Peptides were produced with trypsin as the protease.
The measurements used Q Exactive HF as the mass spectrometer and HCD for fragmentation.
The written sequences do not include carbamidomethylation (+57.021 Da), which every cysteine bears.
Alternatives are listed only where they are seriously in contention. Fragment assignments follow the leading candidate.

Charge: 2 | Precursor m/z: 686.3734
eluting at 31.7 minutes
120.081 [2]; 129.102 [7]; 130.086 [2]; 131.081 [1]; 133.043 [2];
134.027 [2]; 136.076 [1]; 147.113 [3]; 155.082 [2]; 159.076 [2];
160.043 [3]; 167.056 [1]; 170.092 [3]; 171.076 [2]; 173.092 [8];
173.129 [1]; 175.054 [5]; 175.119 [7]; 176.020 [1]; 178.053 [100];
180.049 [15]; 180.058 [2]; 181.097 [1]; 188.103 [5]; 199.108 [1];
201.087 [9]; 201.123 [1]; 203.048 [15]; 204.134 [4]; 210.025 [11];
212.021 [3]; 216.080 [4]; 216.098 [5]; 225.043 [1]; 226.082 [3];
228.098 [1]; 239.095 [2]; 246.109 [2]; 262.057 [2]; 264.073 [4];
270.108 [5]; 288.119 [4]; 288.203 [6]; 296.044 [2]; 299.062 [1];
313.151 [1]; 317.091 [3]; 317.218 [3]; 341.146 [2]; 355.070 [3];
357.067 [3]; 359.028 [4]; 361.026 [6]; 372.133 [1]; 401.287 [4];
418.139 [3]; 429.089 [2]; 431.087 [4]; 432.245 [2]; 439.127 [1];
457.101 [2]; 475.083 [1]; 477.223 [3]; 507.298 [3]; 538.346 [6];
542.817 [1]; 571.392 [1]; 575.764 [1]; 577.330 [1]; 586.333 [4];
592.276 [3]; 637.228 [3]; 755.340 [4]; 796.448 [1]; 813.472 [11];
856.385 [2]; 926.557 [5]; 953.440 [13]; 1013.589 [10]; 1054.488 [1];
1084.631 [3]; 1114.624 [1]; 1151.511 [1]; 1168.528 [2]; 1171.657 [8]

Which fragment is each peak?
175.119 = y(1), 288.203 = y(2), 401.287 = y(3), 538.346 = y(4), 813.472 = y(6), 926.557 = y(7), 1013.589 = y(8), 507.298 = y(8)++, 1084.631 = y(9), 542.817 = y(9)++, 1171.657 = y(10), 586.333 = y(10)++, 201.087 = b(2), 288.119 = b(3), 796.448 = y(6)-NH3, 577.330 = y(10)-H2O++, 270.108 = b(3)-H2O, 341.146 = b(4)-H2O, 953.440 = b(9)-H2O, 477.223 = b(9)-H2O++, 173.092 = a(2), 228.098 = int SAS-H2O, 246.109 = int SAS, 120.081 = imm. F

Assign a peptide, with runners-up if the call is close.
{"AESASLQFHILR": "99%"}

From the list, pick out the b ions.
b2 and b3.

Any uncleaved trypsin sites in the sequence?
Zero missed sites.

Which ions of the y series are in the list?
y1, y2, y3, y4, y6, y7, y8, y9 and y10.